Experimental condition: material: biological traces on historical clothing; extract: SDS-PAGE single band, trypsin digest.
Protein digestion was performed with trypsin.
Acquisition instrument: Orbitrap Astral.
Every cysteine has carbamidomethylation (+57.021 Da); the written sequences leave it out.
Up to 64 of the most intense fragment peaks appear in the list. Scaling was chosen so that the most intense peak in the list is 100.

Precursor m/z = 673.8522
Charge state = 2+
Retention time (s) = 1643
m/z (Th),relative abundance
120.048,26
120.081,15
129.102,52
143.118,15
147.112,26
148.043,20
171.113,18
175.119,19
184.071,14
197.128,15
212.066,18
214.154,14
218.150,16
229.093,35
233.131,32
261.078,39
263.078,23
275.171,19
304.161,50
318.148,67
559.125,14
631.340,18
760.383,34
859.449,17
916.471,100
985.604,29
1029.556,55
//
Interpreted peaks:
y(1) 175.119
y(2) 304.161
y(5) 631.340
y(6) 760.383
y(7) 859.449
y(8) 916.471
y(9) 1029.556
b(2) 171.113
b(3) 318.148
a(2) 143.118
Best candidate: GLM[+15.9949]IGVEIVDER (0.99)
Monoisotopic mass: 1345.6912 Da; Precursor error: -1.0 ppm